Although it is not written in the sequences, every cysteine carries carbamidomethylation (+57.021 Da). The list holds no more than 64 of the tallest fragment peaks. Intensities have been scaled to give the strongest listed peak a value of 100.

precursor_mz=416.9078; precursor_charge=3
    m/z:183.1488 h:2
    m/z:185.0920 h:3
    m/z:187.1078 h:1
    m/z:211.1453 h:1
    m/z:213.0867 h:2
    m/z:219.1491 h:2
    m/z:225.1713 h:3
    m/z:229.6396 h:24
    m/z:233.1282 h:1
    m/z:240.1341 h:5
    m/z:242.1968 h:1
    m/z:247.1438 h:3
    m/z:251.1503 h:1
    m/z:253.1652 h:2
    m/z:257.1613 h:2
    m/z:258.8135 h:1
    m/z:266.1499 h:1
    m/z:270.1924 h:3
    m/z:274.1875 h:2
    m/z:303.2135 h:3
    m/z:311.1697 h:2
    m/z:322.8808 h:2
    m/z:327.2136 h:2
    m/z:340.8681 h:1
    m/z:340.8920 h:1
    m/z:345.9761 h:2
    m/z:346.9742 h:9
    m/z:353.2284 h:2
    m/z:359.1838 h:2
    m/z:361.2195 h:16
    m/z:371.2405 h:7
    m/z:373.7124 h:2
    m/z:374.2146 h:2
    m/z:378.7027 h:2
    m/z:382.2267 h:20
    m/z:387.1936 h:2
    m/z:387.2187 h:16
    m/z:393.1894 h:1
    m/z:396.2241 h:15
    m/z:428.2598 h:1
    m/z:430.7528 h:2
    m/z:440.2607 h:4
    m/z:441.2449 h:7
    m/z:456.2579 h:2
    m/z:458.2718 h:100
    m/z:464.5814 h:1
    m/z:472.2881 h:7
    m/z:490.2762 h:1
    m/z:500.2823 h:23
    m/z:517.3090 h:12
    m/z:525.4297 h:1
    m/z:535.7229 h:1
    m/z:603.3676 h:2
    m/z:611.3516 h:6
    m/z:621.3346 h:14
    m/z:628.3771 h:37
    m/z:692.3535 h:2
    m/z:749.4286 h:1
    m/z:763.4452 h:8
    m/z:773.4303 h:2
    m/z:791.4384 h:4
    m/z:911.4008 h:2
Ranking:
1. RLTEKYPSVR (prob. 99%)
Modifications: none; Calculated monoisotopic mass: 1247.6986 Da; Intensity explained: 76%; Bond coverage: 7 of 9; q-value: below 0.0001; Organism: Chaetomium thermophilum
Annotation: 458.2718: y4; 628.3771: b5; 229.6396: y4 2+; 500.2823: b4; 387.2187: b6-H2O 2+; 361.2195: y3; 396.2241: b6 2+; 621.3346: y5; 763.4452: a6; 472.2881: a4; 371.2405: b3; 441.2449: y4-NH3; 611.3516: b5-NH3; 440.2607: y4-H2O; 791.4384: b6; 185.0920: internal-PS; 270.1924: b2; 311.1697: y5 2+; 257.1613: y2-NH3; 253.1652: b2-NH3; 274.1875: y2; 353.2284: b3-H2O; 773.4303: b6-H2O; 749.4286: y6; 187.1078: internal-SV; 242.1968: a2

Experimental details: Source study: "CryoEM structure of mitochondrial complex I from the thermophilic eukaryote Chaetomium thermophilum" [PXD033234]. This sample is of Thermochaetoides thermophila origin. The peptides come from proteins digested with trypsin. Measured on Orbitrap Fusion Lumos (HCD).